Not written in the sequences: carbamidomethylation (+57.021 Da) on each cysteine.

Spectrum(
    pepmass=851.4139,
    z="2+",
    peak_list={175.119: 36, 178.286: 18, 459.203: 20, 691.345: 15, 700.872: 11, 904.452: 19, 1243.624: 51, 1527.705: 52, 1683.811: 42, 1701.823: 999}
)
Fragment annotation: 175.12 = y1 +R; 691.35 = y6; 904.45 = y8 +NV; 1243.62 = y11 +PLE; 459.20 = b3 +[Acetyl]-MER; 1527.71 = b13; 1701.82 = p
Proposed peptides:
1) [Acetyl]-MERPLENVSSNLDR (good, 90%)
Modified residues: acetylation on the N-terminus
Elemental formula: C69H116N22O26S
Explained intensity: 94%
Bonds covered: 4 of 13
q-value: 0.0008
Protein: Nucleolar protein 8 (Nol8, E9QKD1)

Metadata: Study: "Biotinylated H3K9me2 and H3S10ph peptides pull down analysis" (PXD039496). Sample: Mus musculus. Mouse spermatogonial stem cells were differentiated in vitro for 48 h by co-culture with testicular somatic cells, and lysates were used for pull-down with biotinylated histone H3 peptides. Unmodified H3, H3K9me2 and H3S10ph peptide baits (three replicates each) were compared to identify modification-specific binding proteins. Experimental condition: strain: EGFP-SSC cell line; material: spermatogonial stem cell lysate; treatment: H3S10ph peptide bait; time: 48 h differentiation co-culture; extract: biotin-streptavidin peptide pull-down, on-bead digest. Peptides were produced with trypsin as the protease. Instrument used: Orbitrap Fusion Lumos. Charge deconvolution was applied to those fragments whose charge was readable.